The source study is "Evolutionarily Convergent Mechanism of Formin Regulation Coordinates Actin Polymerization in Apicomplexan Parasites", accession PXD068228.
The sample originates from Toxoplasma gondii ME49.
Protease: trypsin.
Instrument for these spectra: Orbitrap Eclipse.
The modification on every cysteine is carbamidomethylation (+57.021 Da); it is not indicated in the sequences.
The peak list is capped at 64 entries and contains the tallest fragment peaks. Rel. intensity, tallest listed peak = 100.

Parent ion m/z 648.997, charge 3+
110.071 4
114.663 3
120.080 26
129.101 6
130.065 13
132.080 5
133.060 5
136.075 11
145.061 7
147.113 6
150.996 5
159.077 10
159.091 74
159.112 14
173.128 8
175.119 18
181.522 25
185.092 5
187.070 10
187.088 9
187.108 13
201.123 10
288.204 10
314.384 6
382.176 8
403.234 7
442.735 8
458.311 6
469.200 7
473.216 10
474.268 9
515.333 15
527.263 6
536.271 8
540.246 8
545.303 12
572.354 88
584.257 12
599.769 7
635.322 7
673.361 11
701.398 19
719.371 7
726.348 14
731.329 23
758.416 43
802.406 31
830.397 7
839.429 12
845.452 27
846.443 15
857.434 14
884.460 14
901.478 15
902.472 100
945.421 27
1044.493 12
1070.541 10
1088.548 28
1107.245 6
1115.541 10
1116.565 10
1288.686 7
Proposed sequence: VSSGPSAASLWGSGEGGGILR
P(correct): 99%
Mods: none | From protein: Protein phosphatase 2C domain-containing protein (TGME49_218590, S8FZM1) | Observed mass: 1943.969 Da | Residues whose order the peaks leave open: V1-S2, S3-A8, S9-L10, G18-I19
Explained peaks: y10 at 902.472; y6 at 572.354; imm(W) at 159.091; y8 at 758.416; y11 at 1088.548; y9 at 845.452; y7 at 701.398; y1 at 175.119; y5 at 515.333; b9-18 at 726.348; y10-18 at 884.460; a2 at 159.112; b10 at 857.434; b2 at 187.108; b10-18 at 839.429; int(SA) at 159.077; int(SL) at 201.123; int(GE) at 187.070; y2 at 288.204; y11-18 at 1070.541; y10-18^2+ at 442.735; y11-17^2+ at 536.271; int(SL-28) at 173.128; int(SG) at 145.061; y13 at 1288.686; y4 at 458.311; int(PS) at 185.092